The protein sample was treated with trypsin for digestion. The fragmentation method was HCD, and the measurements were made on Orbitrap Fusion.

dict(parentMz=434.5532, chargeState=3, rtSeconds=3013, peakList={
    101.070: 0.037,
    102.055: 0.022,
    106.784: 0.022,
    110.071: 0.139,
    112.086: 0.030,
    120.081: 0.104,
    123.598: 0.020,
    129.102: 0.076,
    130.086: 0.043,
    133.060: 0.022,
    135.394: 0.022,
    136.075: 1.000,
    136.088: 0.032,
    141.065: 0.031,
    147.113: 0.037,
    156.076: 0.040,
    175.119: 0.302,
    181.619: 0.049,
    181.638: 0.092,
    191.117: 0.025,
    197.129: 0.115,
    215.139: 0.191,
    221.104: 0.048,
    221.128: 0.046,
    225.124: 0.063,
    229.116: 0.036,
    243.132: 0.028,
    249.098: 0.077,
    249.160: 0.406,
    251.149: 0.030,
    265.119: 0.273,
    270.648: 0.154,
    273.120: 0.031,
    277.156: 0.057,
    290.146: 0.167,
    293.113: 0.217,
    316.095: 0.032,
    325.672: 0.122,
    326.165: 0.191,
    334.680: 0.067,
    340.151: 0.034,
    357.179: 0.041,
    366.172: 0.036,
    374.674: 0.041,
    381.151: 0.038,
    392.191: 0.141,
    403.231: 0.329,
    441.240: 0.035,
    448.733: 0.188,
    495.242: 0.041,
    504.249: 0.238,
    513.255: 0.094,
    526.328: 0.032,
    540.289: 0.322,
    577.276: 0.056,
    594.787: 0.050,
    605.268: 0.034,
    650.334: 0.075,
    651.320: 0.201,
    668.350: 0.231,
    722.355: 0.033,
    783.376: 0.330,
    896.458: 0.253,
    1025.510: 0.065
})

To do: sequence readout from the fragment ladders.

For the precursor at m/z 434.5532 in charge state 3+, the neutral mass is 1300.638 Da.

Starting from water plus a proton (19.018), the y series reads from the C-terminus:
y1 175.119: +156.101 = R
y2 290.146: +115.027 = D
y3 403.231: +113.085 = L/I
y4 540.289: +137.058 = H
y5 668.350: +128.061 = Q
y6 783.376: +115.026 = D
y7 896.458: +113.082 = L/I
y8 1025.510: +129.052 = E
Beyond the last y ion, up to the whole peptide (MH+): 276.14 = a gap (could be L/I + Y, in either order)

What the steps support is (276.14 Da)ELDQHLDR; they leave the rest open. Each L may be isoleucine.

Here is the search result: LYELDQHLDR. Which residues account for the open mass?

LY weighs 276.147, for the gap of 276.14.
The whole peptide comes to 1300.641 Da, against 1300.638 measured.

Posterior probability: 99%
Peak identities:
imm(Q) 101.070
imm(E) 102.055
imm(H) 110.071
imm(R-NH3) 112.086
imm(Y) 136.075
y1 175.119
int(EL-CO) 215.139
int(EL-H2O) 225.124
int(EL) 243.132
a2 249.160
int(HL) 251.149
int(YE-CO) 265.119
y4^2 270.648
y2-NH3 273.120
b2 277.156
y2 290.146
int(YE) 293.113
y5-H2O^2 325.672
y5-NH3^2 326.165
y5^2 334.680
int(LDQ) 357.179
int(DQH) 381.151
y6^2 392.191
y3 403.231
y7^2 448.733
y8-H2O^2 504.249
y8^2 513.255
y4 540.289
y9^2 594.787
y5-H2O 650.334
y5-NH3 651.320
y5 668.350
y6 783.376
y7 896.458
y8 1025.510